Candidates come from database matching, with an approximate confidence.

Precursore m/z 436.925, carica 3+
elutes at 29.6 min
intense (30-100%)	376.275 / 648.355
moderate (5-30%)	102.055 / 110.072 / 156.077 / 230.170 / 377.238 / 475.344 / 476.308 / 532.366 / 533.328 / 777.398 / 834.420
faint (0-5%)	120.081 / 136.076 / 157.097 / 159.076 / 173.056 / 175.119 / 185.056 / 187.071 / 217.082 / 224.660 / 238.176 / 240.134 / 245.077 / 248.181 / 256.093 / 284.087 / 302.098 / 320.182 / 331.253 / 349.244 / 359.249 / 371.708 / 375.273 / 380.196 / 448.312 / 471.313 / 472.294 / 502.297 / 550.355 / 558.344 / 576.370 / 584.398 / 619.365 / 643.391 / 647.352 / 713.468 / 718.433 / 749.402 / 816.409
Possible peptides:
#1 [TMT6plex]-FVGDEGVK[TMT6plex] (0.99)
Formula: C54[13C]8H99N11[15N]2O17; Theoretical neutral mass: 1307.7491 Da; Intensity explained: 82%; Bond coverage: 7 of 7; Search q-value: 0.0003; Neutral mass: 1307.753 Da
Matched peaks: E immonium = 102.06, F immonium = 120.08, VG internal = 157.10, EG-28 internal = 159.08, GD internal = 173.06, EG internal = 187.07, DE-28 internal = 217.08, cleaved tag = 230.17, y2^2 = 238.18, DE internal = 245.08, GDE-18 internal = 284.09, GDE internal = 302.10, a1 = 349.24, y1-17 = 359.25, y1 = 376.28, b1 = 377.24, a2 = 448.31, y2 = 475.34, b2 = 476.31, y3 = 532.37, b3 = 533.33, y4-18 = 643.39, b4 = 648.36, a5 = 749.40, b5 = 777.40, b6-18 = 816.41, b6 = 834.42

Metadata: Taxon: Oceanidesulfovibrio marinus. Sample details: run type: fraction series; strain: CS1; material: cells. Protease for the digest: trypsin. MS2 spectra: HCD, acquired on Q Exactive Plus.